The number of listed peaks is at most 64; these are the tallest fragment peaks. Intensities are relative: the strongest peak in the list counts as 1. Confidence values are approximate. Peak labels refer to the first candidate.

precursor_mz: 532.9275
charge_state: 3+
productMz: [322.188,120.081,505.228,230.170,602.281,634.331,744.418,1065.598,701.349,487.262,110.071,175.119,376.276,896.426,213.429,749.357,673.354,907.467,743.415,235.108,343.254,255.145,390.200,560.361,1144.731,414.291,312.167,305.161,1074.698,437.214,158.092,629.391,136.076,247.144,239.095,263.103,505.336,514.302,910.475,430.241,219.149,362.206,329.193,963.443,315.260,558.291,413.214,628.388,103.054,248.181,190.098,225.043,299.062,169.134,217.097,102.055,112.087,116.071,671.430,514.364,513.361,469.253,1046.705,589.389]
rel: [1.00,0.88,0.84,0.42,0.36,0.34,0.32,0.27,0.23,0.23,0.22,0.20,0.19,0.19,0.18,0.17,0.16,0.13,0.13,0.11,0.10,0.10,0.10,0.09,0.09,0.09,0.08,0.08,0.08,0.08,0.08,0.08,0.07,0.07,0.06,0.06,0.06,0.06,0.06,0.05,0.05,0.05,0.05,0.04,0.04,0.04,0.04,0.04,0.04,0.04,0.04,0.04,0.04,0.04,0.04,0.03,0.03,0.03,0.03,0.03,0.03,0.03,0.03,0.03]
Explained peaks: 120.081 Imm-F, 505.228 b2, 230.170 whole tag, 602.281 b3, 634.331 y6, 701.349 b4, 487.262 y5, 175.119 y1, 896.426 y8, 749.357 y7, 673.354 a4, 235.108 internal-FD-CO, 255.145 y2-NH3, 390.200 b1, 312.167 y3-NH3, 158.092 y1-NH3, 247.144 internal-VF, 263.103 internal-FD, 430.241 y4, 219.149 internal-VF-CO, 362.206 a1, 329.193 y3, 963.443 b6, 413.214 y4-NH3, 112.087 Imm-R-NH3, 469.253 y5-H2O
Suggested sequence: (tmt)-C(cam)DPVFDFGTGPR
Assignment confidence: almost certain, 99%
Modified residues: a TMT 6/10/11-plex tag on the N-terminus and carbamidomethylation on C1 | Molecular formula: C68[13C]4H106N17[15N]O21S | Monoisotopic mass: 1595.7605 Da | Mass error: +0.1 ppm | Species: Homo sapiens | Order taken from the database: G10-P11

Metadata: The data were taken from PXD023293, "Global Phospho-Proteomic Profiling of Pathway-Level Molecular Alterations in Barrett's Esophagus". The material is from Homo sapiens. Sample details: material: esophageal biopsy; multiplexed: Barrett's esophagus, paired adjacent normal and non-Barrett's control biopsies. Protein digestion was performed with trypsin. The instrument used was Q Exactive HF-X. Where isotope peaks gave a fragment's charge, it was converted to its singly charged m/z.